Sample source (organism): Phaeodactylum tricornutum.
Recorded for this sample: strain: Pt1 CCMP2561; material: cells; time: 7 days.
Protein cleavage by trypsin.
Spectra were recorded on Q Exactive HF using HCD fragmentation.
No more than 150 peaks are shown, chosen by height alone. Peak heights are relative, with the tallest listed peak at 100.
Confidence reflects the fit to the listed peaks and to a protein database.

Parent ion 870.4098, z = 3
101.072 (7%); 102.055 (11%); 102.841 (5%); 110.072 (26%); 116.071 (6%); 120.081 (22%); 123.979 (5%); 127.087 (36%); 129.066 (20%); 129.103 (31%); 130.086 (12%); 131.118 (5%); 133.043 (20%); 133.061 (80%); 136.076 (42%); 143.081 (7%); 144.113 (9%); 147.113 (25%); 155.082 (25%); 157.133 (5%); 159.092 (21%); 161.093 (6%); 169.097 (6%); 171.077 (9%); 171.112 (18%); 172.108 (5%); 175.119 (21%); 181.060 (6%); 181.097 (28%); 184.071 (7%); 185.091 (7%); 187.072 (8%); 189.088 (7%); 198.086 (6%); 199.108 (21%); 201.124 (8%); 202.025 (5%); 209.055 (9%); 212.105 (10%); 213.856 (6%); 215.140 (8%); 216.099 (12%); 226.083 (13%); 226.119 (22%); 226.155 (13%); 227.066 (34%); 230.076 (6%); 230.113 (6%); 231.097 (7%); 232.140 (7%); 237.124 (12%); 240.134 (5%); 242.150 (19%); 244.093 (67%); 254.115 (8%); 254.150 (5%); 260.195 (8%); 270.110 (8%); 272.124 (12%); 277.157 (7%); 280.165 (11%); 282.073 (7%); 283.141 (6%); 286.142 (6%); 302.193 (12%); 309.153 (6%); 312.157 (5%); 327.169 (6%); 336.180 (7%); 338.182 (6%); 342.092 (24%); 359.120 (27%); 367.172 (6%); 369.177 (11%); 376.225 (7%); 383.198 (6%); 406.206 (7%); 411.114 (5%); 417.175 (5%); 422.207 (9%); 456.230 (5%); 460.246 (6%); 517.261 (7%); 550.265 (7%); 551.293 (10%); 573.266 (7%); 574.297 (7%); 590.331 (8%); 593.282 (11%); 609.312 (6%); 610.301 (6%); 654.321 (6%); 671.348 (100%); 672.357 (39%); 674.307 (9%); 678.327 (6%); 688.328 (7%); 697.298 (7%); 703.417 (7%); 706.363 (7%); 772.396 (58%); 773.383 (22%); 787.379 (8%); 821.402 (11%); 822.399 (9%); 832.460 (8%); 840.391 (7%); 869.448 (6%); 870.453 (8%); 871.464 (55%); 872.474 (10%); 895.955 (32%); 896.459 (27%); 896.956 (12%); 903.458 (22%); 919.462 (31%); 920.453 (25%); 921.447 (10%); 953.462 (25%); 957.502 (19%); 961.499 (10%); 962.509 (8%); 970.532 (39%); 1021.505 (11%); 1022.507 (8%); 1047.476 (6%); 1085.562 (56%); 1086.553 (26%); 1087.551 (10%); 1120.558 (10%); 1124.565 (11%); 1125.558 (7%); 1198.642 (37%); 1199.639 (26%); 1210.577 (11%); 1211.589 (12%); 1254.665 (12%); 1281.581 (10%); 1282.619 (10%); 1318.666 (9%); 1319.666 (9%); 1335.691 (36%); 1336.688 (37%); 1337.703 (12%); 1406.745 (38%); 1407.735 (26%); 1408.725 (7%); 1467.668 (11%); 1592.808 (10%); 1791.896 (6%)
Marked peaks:
101.07 → immonium Q
110.07 → immonium H
159.09 → immonium W
175.12 → y1
212.11 → PGG internal
216.10 → a2
226.08 → b2-H2O
227.07 → b2-NH3
244.09 → b2
286.14 → PTS internal
327.17 → y7-H2O 2+
336.18 → y7 2+
342.09 → b3-NH3
359.12 → b3
574.30 → y6
593.28 → PTWAH internal
654.32 → y7-NH3
671.35 → y7
672.36 → y7 isotope
697.30 → b13-H2O 2+
772.40 → y8
895.96 → y17 2+
896.46 → y17 2+ isotope
896.96 → y17 2+ 2nd isotope
970.53 → y10
1085.56 → y11
1198.64 → y12
1199.64 → y12 isotope
1318.67 → y13-NH3
1319.67 → y13-NH3 isotope
1335.69 → y13
1336.69 → y13 isotope
1406.75 → y14
1592.81 → y15
Leading candidate: DQDSGTTNPTWAHLDVVTPGGPTSR
Conf.: very high
Molecular formula: C110H169N33O41
Calculated mass: 2608.2154 Da
Error: -3.0 ppm
Intensity explained: 39%
Bond coverage: 13 of 24
From protein: Kelch repeat protein (PTTT1_LOCUS42224, A0A8J9XAU0)
Protein positions: 132-156
Taxon: Phaeodactylum tricornutum
Neutral mass: 2608.208 Da
Order taken from the database: D1-Q2, S4-N8, P9-T10, G20-S24